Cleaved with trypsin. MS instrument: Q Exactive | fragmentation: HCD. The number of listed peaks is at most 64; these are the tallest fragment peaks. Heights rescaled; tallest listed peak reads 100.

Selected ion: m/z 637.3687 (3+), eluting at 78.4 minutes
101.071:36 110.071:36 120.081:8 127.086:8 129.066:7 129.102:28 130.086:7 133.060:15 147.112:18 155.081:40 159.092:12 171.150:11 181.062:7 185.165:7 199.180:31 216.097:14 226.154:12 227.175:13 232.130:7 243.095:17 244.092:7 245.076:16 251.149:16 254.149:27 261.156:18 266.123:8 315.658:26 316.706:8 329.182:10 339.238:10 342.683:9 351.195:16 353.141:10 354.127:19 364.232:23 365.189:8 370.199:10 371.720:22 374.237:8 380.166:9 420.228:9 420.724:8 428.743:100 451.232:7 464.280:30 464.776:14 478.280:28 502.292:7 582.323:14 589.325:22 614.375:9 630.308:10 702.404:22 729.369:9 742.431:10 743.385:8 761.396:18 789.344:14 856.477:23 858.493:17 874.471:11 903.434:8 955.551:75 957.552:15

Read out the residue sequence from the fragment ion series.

Charge 3+ and m/z 637.3687 put the neutral mass of the precursor at 1909.084 Da.

In the y series, reading runs from the C-terminus and begins at water plus a proton (19.018):
y1 147.112: +128.094 = K
y2 261.156: +114.044 = N
y3 374.237: +113.081 = L/I
y4 502.292: +128.055 = Q
y5 589.325: +87.033 = S
y6 702.404: +113.079 = L/I
y(n) 858.493: +156.089 = a gap (could be R, or G + V, in either order)
Spacing between the final y ion and MH+: 1051.60 = a gap (residues unknown)

In the b series, reading runs from the N-terminus and begins at a proton (1.007):
b2 227.175: +226.168 = maybe L/I + L/I
b3 364.232: +137.057 = H
b5 614.375: +250.143 = a gap (could be H + L/I, in either order)
b6 742.431: +128.056 = Q
b7 856.477: +114.046 = N
b8 955.551: +99.074 = V

Across the two ladders, b 955.551 to the complement of y 858.493: 97.05 = P

These steps get as far as <226.168>H<250.143>QNVP<156.089>LSQLNK, leaving the gaps open. Mass does not tell L from I, so L stands for either.

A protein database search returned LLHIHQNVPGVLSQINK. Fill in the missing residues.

The gap of 226.168 is LL, calculated 226.168.
The gap of 250.143 is IH, calculated 250.143.
The gap of 156.089 is GV, calculated 156.090.
Peptide mass: 1909.090 Da (calculated).

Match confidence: 0.99
Peaks accounted for: 101.071 imm(Q); 110.071 imm(H); 127.086 int. PG-CO; 129.102 y1-H2O; 130.086 y1-NH3; 147.112 y1; 155.081 int. PG; 199.180 a2; 216.097 int. SQ; 227.175 b2; 251.149 int. LH; 254.149 int. VPG; 261.156 y2; 266.123 int. HQ; 329.182 int. LSQ; 364.232 b3; 371.720 b6(2+); 374.237 y3; 380.166 int. HQN; 420.228 b7-NH3(2+); 428.743 b7(2+); 478.280 b8(2+); 502.292 y4; 582.323 int. PGVLSQ; 589.325 y5; 614.375 b5; 702.404 y6; 742.431 b6; 856.477 b7; 858.493 y8; 955.551 b8